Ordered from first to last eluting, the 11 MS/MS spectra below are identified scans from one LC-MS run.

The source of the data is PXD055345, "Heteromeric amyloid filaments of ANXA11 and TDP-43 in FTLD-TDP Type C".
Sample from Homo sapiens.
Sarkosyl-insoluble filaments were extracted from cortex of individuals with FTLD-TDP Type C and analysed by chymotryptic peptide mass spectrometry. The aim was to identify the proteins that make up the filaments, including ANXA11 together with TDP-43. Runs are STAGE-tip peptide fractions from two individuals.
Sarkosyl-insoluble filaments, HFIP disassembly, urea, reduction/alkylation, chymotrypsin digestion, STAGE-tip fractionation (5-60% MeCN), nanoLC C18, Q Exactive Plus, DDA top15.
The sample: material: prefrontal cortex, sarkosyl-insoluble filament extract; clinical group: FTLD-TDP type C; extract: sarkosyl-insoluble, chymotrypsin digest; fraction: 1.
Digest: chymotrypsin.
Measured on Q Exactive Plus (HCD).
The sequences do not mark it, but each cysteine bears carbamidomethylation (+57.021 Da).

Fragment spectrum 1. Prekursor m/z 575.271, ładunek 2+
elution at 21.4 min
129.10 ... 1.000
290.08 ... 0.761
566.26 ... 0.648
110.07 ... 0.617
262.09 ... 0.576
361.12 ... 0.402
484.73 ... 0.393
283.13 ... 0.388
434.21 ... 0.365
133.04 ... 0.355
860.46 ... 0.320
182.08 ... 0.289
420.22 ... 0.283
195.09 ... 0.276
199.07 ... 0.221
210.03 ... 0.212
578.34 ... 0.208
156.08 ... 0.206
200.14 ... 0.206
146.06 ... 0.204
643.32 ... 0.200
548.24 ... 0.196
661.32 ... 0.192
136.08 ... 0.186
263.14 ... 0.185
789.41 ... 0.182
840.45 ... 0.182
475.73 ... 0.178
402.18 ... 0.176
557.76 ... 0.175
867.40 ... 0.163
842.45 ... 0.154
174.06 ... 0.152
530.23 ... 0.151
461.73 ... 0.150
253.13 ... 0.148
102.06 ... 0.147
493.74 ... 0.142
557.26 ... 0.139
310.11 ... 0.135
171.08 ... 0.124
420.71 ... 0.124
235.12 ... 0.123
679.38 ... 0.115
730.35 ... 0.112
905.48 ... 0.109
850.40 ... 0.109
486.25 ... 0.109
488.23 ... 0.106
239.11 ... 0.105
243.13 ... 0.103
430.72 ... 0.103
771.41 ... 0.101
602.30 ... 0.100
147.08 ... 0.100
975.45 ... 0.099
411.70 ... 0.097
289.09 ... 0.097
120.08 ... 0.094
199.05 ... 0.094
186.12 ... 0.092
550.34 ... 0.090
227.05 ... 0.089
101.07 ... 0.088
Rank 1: CEAKLGAHTY - 99%
Mods: only the fixed ones
Elemental formula: C49H76N14O16S
Theoretical neutral mass: 1148.5284 Da
Cleavages seen: 7 of 9
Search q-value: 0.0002
Source protein: Double-stranded RNA-specific editase B2 (ADARB2, Q9NS39)
Residues: 697-706
Species: Homo sapiens
Observed mass: 1148.527 Da
Marked peaks:
m/z 290.08: b2+
m/z 566.26: precursor-H2O++
m/z 110.07: immonium H
m/z 262.09: a2+
m/z 361.12: b3+
m/z 484.73: b9++
m/z 283.13: y2+
m/z 434.21: b8++
m/z 133.04: a1+
m/z 860.46: y8+
m/z 182.08: y1+
m/z 200.14: int AK
m/z 643.32: y6-H2O+
m/z 548.24: y5+
m/z 661.32: y6+
m/z 136.08: immonium Y
m/z 475.73: b9-H2O++
m/z 402.18: y3-H2O+
m/z 867.40: b8+
m/z 842.45: y8-H2O+
m/z 530.23: y5-H2O+
m/z 102.06: immonium E
m/z 730.35: b7+
m/z 850.40: b8-NH3+
m/z 486.25: y9-H2O++
m/z 239.11: int HT
m/z 771.41: y7-H2O+
m/z 602.30: b5+

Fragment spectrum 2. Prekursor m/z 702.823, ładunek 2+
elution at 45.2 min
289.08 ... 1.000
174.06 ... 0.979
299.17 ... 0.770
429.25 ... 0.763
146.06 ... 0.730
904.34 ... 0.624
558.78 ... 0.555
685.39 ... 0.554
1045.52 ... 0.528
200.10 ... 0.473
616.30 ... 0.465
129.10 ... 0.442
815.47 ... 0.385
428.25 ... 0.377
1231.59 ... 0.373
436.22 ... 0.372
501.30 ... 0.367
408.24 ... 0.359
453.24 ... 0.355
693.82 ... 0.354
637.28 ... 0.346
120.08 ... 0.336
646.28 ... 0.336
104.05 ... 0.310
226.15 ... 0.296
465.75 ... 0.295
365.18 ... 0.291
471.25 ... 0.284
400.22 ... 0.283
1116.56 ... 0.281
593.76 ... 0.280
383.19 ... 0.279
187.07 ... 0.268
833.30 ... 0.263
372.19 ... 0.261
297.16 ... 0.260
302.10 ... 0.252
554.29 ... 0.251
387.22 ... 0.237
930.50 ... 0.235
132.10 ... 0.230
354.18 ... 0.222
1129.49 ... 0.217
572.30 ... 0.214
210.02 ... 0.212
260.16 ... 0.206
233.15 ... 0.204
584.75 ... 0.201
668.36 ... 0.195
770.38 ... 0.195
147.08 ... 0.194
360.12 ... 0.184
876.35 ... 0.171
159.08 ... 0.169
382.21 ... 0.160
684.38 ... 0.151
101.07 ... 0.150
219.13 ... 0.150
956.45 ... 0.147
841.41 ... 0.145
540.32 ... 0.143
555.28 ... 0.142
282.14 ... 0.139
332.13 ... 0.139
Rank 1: [+42.0106]-MDADDSRAPKGSL - 99%
Mods: acetylation on the N-terminus
Elemental formula: C56H93N17O23S
Theoretical neutral mass: 1403.6351 Da
Cleavages seen: 10 of 12
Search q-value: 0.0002
Source protein: ATP-dependent 6-phosphofructokinase, platelet type (PFKP, Q01813)
Residues: 1-13
Species: Homo sapiens
Observed mass: 1403.631 Da
Marked peaks:
m/z 289.08: b2+
m/z 174.06: b1+
m/z 146.06: a1+
m/z 904.34: b8+
m/z 558.78: y11++
m/z 1045.52: y10+
m/z 616.30: y12++
m/z 815.47: y8+
m/z 1231.59: y12+
m/z 501.30: y5+
m/z 408.24: y8++
m/z 693.82: precursor-H2O++
m/z 637.28: b12++
m/z 104.05: immonium M
m/z 226.15: int PK
m/z 465.75: y9++
m/z 1116.56: y11+
m/z 593.76: b11++
m/z 187.07: int DA
m/z 833.30: b7+
m/z 302.10: int DAD
m/z 387.22: y4-NH3+
m/z 930.50: y9+
m/z 132.10: y1+
m/z 1129.49: b10+
m/z 584.75: b11-H2O++
m/z 360.12: b3+
m/z 876.35: a8+
m/z 159.08: int DA-CO
m/z 219.13: y2+
m/z 332.13: a3+

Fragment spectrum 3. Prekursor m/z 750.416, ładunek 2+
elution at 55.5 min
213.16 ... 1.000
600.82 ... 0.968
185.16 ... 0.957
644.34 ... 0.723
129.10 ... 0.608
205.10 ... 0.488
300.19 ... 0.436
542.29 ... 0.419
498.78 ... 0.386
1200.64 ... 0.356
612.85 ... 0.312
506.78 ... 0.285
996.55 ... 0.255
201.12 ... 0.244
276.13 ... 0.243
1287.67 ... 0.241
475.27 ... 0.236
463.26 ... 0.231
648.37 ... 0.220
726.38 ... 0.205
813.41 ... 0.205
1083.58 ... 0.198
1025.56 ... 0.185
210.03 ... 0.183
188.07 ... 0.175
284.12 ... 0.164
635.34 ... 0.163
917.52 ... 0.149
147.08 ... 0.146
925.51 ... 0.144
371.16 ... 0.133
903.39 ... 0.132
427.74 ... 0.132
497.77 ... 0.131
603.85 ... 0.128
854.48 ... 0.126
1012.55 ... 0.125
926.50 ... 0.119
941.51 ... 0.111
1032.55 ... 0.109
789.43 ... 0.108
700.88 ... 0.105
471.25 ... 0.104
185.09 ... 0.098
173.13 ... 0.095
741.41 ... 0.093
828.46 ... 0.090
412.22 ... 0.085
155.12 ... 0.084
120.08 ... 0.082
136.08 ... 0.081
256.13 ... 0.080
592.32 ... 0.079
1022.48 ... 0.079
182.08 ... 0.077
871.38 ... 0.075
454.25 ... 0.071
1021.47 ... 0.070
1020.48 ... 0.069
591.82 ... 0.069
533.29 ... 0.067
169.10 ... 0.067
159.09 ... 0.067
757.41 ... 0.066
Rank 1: VLSPADKTNVKAAW - 99%
Mods: none
Elemental formula: C68H110N18O20
Theoretical neutral mass: 1498.8144 Da
Cleavages seen: 10 of 13
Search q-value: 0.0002
Source protein: Hemoglobin subunit alpha (HBA1, P69905)
Residues: 2-15
Species: Homo sapiens
Observed mass: 1498.817 Da
Marked peaks:
m/z 213.16: b2+
m/z 600.82: y11++
m/z 185.16: a2+
m/z 644.34: y12++
m/z 205.10: y1+
m/z 300.19: b3+
m/z 1200.64: y11+
m/z 612.85: b12++
m/z 201.12: int LS
m/z 276.13: y2+
m/z 1287.67: y12+
m/z 475.27: y4+
m/z 648.37: b13++
m/z 1025.56: b10+
m/z 284.12: int PAD
m/z 635.34: y12-H2O++
m/z 917.52: y8+
m/z 371.16: int SPAD
m/z 603.85: b12-H2O++
m/z 926.50: b9+
m/z 1032.55: y9+
m/z 789.43: y7+
m/z 700.88: y13++
m/z 185.09: int SP
m/z 173.13: int LS-CO
m/z 741.41: precursor-H2O++
m/z 412.22: int PADK
m/z 256.13: int SPA
m/z 592.32: y11-H2O++ iso1
m/z 591.82: y11-H2O++
m/z 169.10: int PA
m/z 159.09: immonium W

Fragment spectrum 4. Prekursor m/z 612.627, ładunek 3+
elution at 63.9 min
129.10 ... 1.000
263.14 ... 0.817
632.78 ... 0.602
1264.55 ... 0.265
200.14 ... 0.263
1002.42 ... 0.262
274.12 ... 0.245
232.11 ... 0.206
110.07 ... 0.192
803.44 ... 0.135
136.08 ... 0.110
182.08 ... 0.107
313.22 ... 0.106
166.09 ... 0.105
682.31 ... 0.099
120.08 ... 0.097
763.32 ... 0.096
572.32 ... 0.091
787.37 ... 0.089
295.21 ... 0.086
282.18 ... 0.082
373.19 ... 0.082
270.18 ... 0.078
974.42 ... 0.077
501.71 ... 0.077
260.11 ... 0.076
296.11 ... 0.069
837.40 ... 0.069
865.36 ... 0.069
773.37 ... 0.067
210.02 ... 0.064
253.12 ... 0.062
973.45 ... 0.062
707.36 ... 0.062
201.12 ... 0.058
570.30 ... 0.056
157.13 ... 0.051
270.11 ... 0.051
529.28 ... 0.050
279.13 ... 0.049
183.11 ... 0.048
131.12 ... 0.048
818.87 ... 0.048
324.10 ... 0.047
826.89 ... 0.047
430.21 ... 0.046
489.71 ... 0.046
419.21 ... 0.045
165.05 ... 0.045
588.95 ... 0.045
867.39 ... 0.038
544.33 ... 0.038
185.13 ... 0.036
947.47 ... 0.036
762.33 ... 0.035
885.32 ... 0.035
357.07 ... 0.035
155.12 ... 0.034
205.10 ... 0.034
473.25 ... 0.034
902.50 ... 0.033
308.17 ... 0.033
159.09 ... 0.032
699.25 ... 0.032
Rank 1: AKLCVPGDQCHGLHPF - 99%
Mods: only the fixed ones
Elemental formula: C80H122N24O22S2
Theoretical neutral mass: 1834.8607 Da
Cleavages seen: 10 of 15
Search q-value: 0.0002
Source protein: Peroxisomal acyl-coenzyme A oxidase 3 (ACOX3, O15254)
Residues: 211-226
Species: Homo sapiens
Observed mass: 1834.859 Da
Marked peaks:
m/z 263.14: y2+
m/z 632.78: y11++
m/z 1264.55: y11+
m/z 200.14: b2+
m/z 274.12: int LC
m/z 232.11: int CV-CO
m/z 110.07: immonium H
m/z 313.22: b3+
m/z 166.09: y1+
m/z 682.31: y12++
m/z 120.08: immonium F
m/z 572.32: b5+
m/z 787.37: b14++
m/z 295.21: b3-H2O+
m/z 373.19: int LCV
m/z 260.11: int CV
m/z 707.36: y6+
m/z 570.30: y5+
m/z 270.11: int PGD
m/z 183.11: b2-NH3+
m/z 818.87: y14++
m/z 826.89: b15-H2O++
m/z 489.71: y8-NH3++
m/z 588.95: y15+++
m/z 867.39: y7+
m/z 544.33: a5+
m/z 762.33: y13++
m/z 473.25: b4+
m/z 308.17: int HGL

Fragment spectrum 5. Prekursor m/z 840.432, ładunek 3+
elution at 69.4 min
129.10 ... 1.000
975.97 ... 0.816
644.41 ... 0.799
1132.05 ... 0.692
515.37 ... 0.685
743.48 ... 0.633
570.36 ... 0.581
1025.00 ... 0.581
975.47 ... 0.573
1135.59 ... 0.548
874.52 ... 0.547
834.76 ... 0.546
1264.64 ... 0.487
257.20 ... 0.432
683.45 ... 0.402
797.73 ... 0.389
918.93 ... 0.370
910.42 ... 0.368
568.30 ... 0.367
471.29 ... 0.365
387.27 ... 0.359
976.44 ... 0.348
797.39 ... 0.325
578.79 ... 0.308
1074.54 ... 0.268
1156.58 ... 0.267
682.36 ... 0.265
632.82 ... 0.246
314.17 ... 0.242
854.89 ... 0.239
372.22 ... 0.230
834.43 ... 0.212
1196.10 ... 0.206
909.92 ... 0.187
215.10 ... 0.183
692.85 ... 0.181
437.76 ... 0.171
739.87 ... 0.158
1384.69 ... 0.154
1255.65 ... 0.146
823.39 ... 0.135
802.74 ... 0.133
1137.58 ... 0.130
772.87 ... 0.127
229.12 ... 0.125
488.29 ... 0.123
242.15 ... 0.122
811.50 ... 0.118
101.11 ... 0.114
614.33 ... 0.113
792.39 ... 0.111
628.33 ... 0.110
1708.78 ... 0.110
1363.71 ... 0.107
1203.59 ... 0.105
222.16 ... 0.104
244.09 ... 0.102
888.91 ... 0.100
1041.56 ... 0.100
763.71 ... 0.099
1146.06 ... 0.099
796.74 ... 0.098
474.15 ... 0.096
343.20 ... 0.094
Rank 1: KKDVVIQDDDVECTMVEKRVL - 99%
Mods: only the fixed ones
Elemental formula: C106H183N29O37S2
Theoretical neutral mass: 2518.2771 Da
Cleavages seen: 18 of 20
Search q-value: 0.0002
Observed mass: 2518.274 Da
Marked peaks:
m/z 129.10: b2++
m/z 975.97: y16++ iso1
m/z 644.41: y5+
m/z 1132.05: y19++
m/z 515.37: y4+
m/z 743.48: y6+
m/z 570.36: b5+
m/z 1025.00: y17++
m/z 975.47: y16++
m/z 1135.59: y9+
m/z 874.52: y7+
m/z 834.76: precursor-NH3+++
m/z 1264.64: y10+
m/z 257.20: b2+
m/z 683.45: b6+
m/z 797.73: y20+++
m/z 918.93: y15++
m/z 910.42: y15-NH3++
m/z 568.30: y9++
m/z 471.29: b4+
m/z 387.27: y3+
m/z 797.39: y13++
m/z 578.79: b10++
m/z 1074.54: y18++
m/z 1156.58: b10+
m/z 682.36: y11++
m/z 632.82: y10++
m/z 314.17: int DVV
m/z 854.89: y14++
m/z 372.22: b3+
m/z 834.43: precursor-H2O+++
m/z 1196.10: y20++
m/z 909.92: y15-H2O++
m/z 215.10: int DV
m/z 692.85: b12++
m/z 437.76: y7++
m/z 739.87: y12++
m/z 1384.69: b12+
m/z 1255.65: b11+
m/z 823.39: b14++
m/z 772.87: b13++
m/z 229.12: int VE
m/z 488.29: y8++
m/z 242.15: int IQ
m/z 811.50: b7+
m/z 101.11: a1+
m/z 628.33: b11++
m/z 1708.78: y14+
m/z 1363.71: y11+
m/z 244.09: int QD
m/z 888.91: b15++
m/z 1041.56: b9+
m/z 474.15: int QDDD
m/z 343.20: int KDV

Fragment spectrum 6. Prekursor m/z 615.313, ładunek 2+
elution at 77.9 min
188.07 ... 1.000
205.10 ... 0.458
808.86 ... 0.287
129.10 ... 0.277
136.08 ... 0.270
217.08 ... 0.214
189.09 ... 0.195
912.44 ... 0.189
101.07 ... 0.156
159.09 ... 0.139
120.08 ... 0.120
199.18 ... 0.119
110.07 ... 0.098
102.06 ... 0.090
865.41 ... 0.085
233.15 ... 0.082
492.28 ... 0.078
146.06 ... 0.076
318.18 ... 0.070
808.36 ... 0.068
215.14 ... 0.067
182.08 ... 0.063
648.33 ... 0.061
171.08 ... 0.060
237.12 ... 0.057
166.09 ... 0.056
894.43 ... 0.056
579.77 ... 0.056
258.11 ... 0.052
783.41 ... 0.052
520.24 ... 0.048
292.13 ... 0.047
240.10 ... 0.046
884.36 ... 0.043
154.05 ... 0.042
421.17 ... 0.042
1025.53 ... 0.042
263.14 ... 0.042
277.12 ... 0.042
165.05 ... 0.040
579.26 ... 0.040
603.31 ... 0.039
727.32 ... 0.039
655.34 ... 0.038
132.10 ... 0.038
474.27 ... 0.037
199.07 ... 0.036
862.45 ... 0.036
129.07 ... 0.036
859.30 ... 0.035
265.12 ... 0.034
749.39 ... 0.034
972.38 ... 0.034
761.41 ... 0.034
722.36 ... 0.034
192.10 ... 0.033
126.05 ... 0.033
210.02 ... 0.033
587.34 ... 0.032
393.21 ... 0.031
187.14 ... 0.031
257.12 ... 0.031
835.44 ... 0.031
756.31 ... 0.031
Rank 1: YTKVYQEIW - 99%
Mods: none
Elemental formula: C60H84N12O16
Theoretical neutral mass: 1228.6128 Da
Cleavages seen: 7 of 8
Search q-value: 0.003
Source protein: ATP synthase F(0) complex subunit j, mitochondrial (ATP5MJ, P56378)
Residues: 17-25
Species: Homo sapiens
Observed mass: 1228.611 Da
Marked peaks:
m/z 205.10: y1+
m/z 136.08: immonium Y
m/z 912.44: b7+
m/z 101.07: immonium Q
m/z 159.09: immonium W
m/z 102.06: immonium E
m/z 492.28: b4+
m/z 318.18: y2+
m/z 237.12: a2+
m/z 894.43: b7-H2O+
m/z 783.41: b6+
m/z 520.24: int VYQE
m/z 421.17: int YQE
m/z 1025.53: b8+
m/z 655.34: b5+
m/z 474.27: b4-H2O+
m/z 265.12: b2+
m/z 393.21: b3+

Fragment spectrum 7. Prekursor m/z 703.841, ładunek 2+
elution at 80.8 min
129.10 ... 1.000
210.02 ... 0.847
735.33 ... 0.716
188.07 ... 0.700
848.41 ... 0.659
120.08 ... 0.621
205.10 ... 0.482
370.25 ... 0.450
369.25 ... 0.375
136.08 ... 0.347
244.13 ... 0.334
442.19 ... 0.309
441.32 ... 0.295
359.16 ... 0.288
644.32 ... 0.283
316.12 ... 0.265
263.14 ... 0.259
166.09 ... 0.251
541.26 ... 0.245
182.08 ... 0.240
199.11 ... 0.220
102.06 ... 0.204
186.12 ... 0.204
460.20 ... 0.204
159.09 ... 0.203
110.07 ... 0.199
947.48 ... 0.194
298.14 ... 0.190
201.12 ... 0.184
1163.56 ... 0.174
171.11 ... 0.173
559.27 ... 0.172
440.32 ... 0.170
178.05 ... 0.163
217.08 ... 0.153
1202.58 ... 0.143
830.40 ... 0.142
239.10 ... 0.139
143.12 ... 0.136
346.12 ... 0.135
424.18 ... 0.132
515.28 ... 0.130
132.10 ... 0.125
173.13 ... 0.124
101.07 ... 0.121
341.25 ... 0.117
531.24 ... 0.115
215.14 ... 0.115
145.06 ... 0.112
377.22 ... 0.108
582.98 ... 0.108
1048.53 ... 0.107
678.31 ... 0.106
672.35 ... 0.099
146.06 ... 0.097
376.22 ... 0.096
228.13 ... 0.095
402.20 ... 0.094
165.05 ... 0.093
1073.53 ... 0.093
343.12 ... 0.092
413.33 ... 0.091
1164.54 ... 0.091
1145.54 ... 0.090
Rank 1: SGVDTVLGKSEEW - 99%
Mods: none
Elemental formula: C61H95N15O23
Theoretical neutral mass: 1405.6725 Da
Cleavages seen: 9 of 12
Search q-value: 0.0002
Source protein: Perilipin-3 (PLIN3, O60664)
Residues: 187-199
Species: Homo sapiens
Observed mass: 1405.667 Da
Marked peaks:
m/z 735.33: y6+
m/z 848.41: y7+
m/z 205.10: y1+
m/z 244.13: b3+
m/z 442.19: b5-H2O+
m/z 359.16: b4+
m/z 316.12: y2-H2O+
m/z 541.26: b6-H2O+
m/z 102.06: immonium E
m/z 460.20: b5+
m/z 159.09: immonium W
m/z 947.48: y8+
m/z 1163.56: y10+
m/z 559.27: b6+
m/z 1202.58: b12+
m/z 830.40: y7-H2O+
m/z 346.12: int SEE
m/z 145.06: b2+
m/z 1048.53: y9+
m/z 678.31: y5+
m/z 672.35: b7+
m/z 402.20: int GKSE
m/z 1073.53: b11+
m/z 1145.54: y10-H2O+

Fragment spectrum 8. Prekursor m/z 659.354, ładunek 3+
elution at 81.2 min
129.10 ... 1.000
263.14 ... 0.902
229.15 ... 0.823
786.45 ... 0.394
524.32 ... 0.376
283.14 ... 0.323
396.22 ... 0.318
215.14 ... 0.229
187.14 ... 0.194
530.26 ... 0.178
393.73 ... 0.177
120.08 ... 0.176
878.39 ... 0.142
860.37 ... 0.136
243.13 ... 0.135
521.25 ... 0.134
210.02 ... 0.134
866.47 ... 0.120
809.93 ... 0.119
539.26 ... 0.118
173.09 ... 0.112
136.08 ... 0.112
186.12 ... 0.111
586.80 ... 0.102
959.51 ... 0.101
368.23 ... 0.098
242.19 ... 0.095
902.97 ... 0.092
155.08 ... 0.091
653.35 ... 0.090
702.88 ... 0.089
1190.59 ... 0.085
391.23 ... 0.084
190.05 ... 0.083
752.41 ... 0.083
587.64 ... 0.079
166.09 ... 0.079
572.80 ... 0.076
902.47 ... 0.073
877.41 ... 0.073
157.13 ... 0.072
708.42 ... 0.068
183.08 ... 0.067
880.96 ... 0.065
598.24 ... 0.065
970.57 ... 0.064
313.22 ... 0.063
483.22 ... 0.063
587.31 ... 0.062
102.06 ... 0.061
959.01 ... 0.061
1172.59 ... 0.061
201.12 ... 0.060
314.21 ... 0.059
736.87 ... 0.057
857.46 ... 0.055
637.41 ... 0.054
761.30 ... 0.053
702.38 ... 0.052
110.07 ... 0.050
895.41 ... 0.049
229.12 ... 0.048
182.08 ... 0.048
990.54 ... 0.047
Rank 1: EAGKDDYVKALPGQLKPF - 90%
Mods: none
Elemental formula: C91H142N22O27
Theoretical neutral mass: 1975.0415 Da
Cleavages seen: 8 of 17
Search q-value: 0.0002
Source protein: Glutathione S-transferase P (GSTP1, P09211)
Residues: 113-130
Species: Homo sapiens
Observed mass: 1975.040 Da
Marked peaks:
m/z 263.14: y2+
m/z 786.45: y7+
m/z 524.32: int PGQLK
m/z 283.14: int PGQ
m/z 396.22: int LPGQ
m/z 530.26: b10-H2O++
m/z 393.73: y7++
m/z 120.08: immonium F
m/z 878.39: b8+
m/z 860.37: b8-H2O+
m/z 539.26: b10++
m/z 173.09: a2+
m/z 136.08: immonium Y
m/z 586.80: b11-H2O++
m/z 653.35: precursor-H2O+++
m/z 391.23: y3+
m/z 166.09: y1+
m/z 183.08: b2-H2O+
m/z 598.24: b6-H2O+
m/z 970.57: y9+
m/z 313.22: int KAL
m/z 483.22: b5-H2O+
m/z 102.06: a1+
m/z 1172.59: b11-H2O+
m/z 736.87: b14++
m/z 857.46: b16++
m/z 761.30: b7-H2O+

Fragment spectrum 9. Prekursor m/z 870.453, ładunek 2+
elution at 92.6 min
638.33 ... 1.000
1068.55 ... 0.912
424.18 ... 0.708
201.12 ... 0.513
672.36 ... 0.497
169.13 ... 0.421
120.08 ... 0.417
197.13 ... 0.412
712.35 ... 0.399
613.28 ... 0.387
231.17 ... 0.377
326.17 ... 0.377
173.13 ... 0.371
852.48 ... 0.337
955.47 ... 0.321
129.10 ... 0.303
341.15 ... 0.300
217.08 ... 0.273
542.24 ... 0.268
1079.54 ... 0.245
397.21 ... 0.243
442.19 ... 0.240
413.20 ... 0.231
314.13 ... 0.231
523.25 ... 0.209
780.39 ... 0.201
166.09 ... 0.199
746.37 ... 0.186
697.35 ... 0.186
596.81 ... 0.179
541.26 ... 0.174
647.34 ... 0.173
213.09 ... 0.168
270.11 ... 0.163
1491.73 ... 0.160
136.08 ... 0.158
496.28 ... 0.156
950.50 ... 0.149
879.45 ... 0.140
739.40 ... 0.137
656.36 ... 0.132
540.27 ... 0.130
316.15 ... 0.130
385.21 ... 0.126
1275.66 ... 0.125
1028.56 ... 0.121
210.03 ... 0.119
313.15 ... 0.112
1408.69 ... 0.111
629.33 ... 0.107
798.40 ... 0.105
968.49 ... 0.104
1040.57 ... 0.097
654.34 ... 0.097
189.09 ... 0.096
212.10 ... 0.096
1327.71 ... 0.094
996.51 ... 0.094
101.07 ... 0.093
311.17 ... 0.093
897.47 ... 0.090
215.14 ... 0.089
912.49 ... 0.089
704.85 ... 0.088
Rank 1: TDPVEAVKDIPDGATVL - 99%
Mods: none
Elemental formula: C76H126N18O28
Theoretical neutral mass: 1738.8989 Da
Cleavages seen: 10 of 16
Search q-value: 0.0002
Source protein: Succinyl-CoA:3-ketoacid coenzyme A transferase 1, mitochondrial (OXCT1, P55809)
Residues: 44-60
Species: Homo sapiens
Observed mass: 1738.891 Da
Marked peaks:
m/z 1068.55: b10+
m/z 672.36: y7+
m/z 712.35: b7+
m/z 613.28: b6+
m/z 231.17: y2+
m/z 326.17: int PVE
m/z 955.47: b9+
m/z 341.15: int PDGA
m/z 217.08: b2+
m/z 542.24: b5+
m/z 397.21: int PVEA
m/z 442.19: int PDGAT
m/z 413.20: b4+
m/z 314.13: b3+
m/z 746.37: b15-H2O++
m/z 541.26: int PDGATV
m/z 270.11: int PDG
m/z 1491.73: b15-H2O+
m/z 496.28: int PVEAV
m/z 385.21: a4+
m/z 1028.56: y10+
m/z 1408.69: b14+
m/z 1040.57: a10+
m/z 654.34: y7-H2O+
m/z 189.09: a2+
m/z 1327.71: y13+
m/z 704.85: b14++

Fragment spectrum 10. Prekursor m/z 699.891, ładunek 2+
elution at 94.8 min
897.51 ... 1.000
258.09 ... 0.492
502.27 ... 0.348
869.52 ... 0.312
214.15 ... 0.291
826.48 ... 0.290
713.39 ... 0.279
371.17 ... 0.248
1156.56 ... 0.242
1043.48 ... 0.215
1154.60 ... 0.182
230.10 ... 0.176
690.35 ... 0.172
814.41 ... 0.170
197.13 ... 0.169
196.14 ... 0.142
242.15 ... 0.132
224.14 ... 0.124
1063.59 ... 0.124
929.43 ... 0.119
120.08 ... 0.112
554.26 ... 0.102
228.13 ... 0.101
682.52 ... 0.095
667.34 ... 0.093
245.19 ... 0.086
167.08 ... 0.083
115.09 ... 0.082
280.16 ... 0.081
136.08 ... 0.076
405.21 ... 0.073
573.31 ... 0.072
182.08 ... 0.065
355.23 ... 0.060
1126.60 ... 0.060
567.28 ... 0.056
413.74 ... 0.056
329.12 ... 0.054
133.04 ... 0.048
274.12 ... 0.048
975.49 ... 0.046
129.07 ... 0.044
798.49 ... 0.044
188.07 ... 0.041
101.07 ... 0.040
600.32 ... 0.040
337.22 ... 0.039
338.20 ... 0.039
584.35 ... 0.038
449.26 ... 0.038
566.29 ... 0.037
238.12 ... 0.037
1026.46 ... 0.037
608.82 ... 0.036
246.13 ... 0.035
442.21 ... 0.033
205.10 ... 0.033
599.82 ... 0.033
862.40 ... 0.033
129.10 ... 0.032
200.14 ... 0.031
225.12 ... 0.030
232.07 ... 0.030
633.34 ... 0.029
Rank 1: RINSIEIAPCLL - 99%
Mods: only the fixed ones
Elemental formula: C61H107N17O18S
Theoretical neutral mass: 1397.7701 Da
Cleavages seen: 6 of 11
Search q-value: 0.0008
Source protein: Large ribosomal subunit protein bL21m (MRPL21, Q7Z2W9)
Residues: 194-205
Species: Homo sapiens
Observed mass: 1397.767 Da
Marked peaks:
m/z 897.51: b8+
m/z 502.27: y4+
m/z 869.52: a8+
m/z 826.48: b7+
m/z 713.39: b6+
m/z 371.17: int PCL
m/z 1154.60: b10+
m/z 245.19: y2+
m/z 405.21: y3+
m/z 573.31: y5+
m/z 1126.60: a10+
m/z 413.74: b7++
m/z 133.04: immonium C(cam)
m/z 798.49: a7+
m/z 584.35: b5+
m/z 449.26: b8++
m/z 442.21: int IAPC

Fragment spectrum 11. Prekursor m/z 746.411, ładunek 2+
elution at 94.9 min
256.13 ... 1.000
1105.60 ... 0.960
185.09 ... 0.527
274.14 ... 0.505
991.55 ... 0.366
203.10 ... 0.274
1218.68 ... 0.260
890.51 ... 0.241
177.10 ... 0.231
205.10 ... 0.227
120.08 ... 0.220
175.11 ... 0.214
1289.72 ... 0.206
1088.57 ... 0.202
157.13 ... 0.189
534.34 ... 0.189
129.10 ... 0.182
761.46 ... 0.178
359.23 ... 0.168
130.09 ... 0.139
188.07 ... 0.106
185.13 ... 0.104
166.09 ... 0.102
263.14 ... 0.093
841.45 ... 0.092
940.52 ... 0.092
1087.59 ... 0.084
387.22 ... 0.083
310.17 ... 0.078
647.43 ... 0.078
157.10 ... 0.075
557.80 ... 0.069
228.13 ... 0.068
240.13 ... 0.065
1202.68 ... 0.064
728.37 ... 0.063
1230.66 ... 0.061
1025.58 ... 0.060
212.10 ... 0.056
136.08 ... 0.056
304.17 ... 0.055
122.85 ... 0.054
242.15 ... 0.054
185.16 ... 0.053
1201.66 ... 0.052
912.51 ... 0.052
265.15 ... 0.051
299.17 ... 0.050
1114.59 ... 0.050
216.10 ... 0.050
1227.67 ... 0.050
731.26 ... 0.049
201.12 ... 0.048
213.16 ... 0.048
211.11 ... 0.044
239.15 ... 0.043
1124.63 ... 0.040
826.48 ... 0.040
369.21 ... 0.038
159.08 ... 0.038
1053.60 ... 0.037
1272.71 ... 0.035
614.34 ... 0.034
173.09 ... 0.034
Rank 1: TTAINTENIRLVF - 99%
Mods: none
Elemental formula: C66H110N18O21
Theoretical neutral mass: 1490.8093 Da
Cleavages seen: 11 of 12
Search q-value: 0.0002
Source protein: Guanine nucleotide-binding protein subunit alpha-13 (GNA13, Q14344)
Residues: 347-359
Species: Homo sapiens
Observed mass: 1490.807 Da
Marked peaks:
m/z 256.13: b3-H2O+
m/z 1105.60: y9+
m/z 185.09: b2-H2O+
m/z 274.14: b3+
m/z 991.55: y8+
m/z 203.10: b2+
m/z 1218.68: y10+
m/z 890.51: y7+
m/z 120.08: immonium F
m/z 175.11: a2+
m/z 1289.72: y11+
m/z 1088.57: y9-NH3+
m/z 157.13: int AI-CO
m/z 534.34: y4+
m/z 761.46: y6+
m/z 359.23: a4+
m/z 185.13: int AI
m/z 166.09: y1+
m/z 1087.59: y9-H2O+
m/z 387.22: b4+
m/z 647.43: y5+
m/z 557.80: b10++
m/z 228.13: int IN
m/z 1202.68: y10-NH3+ iso1
m/z 185.16: int LV-CO
m/z 1201.66: y10-NH3+
m/z 265.15: y2+
m/z 299.17: int AIN
m/z 216.10: int NT
m/z 1227.67: b11+
m/z 213.16: int LV
m/z 369.21: b4-H2O+
m/z 614.34: b11++
m/z 173.09: int TA